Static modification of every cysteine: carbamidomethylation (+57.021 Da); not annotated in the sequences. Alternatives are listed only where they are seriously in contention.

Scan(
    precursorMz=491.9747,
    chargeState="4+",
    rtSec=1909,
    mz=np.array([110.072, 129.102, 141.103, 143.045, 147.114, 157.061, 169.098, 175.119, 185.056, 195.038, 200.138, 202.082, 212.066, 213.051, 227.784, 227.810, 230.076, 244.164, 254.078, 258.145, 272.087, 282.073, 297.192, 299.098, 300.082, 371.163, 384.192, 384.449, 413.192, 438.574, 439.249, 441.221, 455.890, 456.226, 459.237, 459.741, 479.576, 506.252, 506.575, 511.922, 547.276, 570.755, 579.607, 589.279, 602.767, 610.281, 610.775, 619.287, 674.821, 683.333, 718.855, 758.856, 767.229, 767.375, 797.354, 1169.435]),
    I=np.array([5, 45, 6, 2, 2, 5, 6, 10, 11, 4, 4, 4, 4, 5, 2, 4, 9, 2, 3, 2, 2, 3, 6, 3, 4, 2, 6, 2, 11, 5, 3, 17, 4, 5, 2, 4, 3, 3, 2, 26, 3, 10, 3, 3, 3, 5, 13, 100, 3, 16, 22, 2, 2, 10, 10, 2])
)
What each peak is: immonium H = 110.072, internal-PA-CO = 141.103, internal-PA = 169.098, y1+ = 175.119, internal-AK = 200.138, a2+ = 202.082, b2-H2O+ = 212.066, b2-NH3+ = 213.051, b2+ = 230.076, internal-PAK = 297.192, b3-H2O+ = 299.098, b3-NH3+ = 300.082, b8++ = 413.192, y3+ = 441.221, y11+++ = 455.890, y11+++ isotope = 456.226, y12+++ = 479.576, y13+++ = 511.922, y9++ = 570.755, y10-H2O++ = 610.281, y10-NH3++ = 610.775, y10++ = 619.287, y11-NH3++ = 674.821, y11++ = 683.333, y12++ = 718.855, y13-NH3++ = 758.856, y13++ = 767.375
Best hit: DNSDPAKPGNERQDHER
Match confidence: near certain
Modified residues: none; Molecular formula: C77H121N29O32; Precursor error: -1.8 ppm; Explained intensity: 69%; Bond coverage: 8 of 16; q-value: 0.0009; Observed mass: 1963.870 Da

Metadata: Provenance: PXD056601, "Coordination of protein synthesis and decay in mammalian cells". Organism of origin: Mus musculus. The protease used was trypsin. Acquisition: HCD on Orbitrap Exploris 480.